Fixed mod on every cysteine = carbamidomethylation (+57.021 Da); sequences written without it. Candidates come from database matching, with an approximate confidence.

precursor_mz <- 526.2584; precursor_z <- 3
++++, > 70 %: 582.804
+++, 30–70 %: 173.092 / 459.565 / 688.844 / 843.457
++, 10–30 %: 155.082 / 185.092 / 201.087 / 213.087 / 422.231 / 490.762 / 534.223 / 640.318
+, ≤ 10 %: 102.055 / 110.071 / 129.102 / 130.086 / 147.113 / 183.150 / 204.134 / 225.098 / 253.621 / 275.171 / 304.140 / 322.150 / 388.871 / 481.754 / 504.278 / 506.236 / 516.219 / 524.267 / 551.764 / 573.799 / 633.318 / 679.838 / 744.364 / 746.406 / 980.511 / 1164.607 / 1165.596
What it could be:
* AEPDPSHPLETQAGK (0.99)
Mods: none
Error: +0.3 ppm
Intensity explained: 91%
Backbone bonds with an ion: 11 of 14
Precursor neutral mass: 1575.753 Da
Stretches of unproven order: A1-E2, P5-S6, T11-Q12
Ion assignments: 147.113: y1 +K, 204.134: y2 +G, 275.171: y3 +A, 504.278: y5 +TQ, 633.318: y6 +E, 746.406: y7 +L, 843.457: y8 +P, 422.231: y8 2+, 980.511: y9 +H, 490.762: y9 2+, 1164.607: y11 +PS, 582.804: y11 2+, 640.318: y12 2+ +D, 688.844: y13 2+ +P, 459.565: y13 3+, 201.087: b2 +AE, 129.102: y1-H2O, 130.086: y1-NH3, 481.754: y9-H2O 2+, 573.799: y11-H2O 2+, 679.838: y13-H2O 2+, 744.364: y14-H2O 2+, 173.092: a2, 185.092: PS internal, 213.087: PD internal, 225.098: SH internal, 304.140: PSH-H2O internal, 322.150: PSH internal, 102.055: imm(E), 110.071: imm(H)

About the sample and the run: Sample details: run type: standard. The technique used to fragment the peptides was HCD. Material: synthetic peptides.